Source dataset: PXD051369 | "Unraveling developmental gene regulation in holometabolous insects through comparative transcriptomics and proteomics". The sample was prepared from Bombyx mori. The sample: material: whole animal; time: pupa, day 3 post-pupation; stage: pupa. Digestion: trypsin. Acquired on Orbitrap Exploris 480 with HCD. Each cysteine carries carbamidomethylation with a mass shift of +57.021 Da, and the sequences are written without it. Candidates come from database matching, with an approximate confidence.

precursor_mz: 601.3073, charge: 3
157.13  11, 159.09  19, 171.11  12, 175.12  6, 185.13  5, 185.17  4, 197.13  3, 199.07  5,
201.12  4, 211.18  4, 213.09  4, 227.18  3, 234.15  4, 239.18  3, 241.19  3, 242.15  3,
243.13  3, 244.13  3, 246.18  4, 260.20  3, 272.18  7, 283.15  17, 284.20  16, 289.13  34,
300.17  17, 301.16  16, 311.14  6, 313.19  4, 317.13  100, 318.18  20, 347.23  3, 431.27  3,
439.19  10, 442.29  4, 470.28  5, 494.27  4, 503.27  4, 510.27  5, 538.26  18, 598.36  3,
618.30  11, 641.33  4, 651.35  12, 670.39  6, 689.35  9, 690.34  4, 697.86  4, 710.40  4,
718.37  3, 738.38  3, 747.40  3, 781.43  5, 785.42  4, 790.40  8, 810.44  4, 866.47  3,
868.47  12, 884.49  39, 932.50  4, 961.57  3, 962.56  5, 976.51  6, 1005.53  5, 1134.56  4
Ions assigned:
246.18: y2
618.30: y6
689.35: y7
790.40: y8
185.13: b2
313.19: b3
718.37: b6
157.13: a2
Suggested sequence: ALQLEYFFTAGADEVK
Posterior probability: 90%
PTMs: none
Molecular formula: C84H124N18O26
Calculated mass: 1800.8934 Da
Precursor error: +3.7 ppm
Bond coverage: 7 of 15
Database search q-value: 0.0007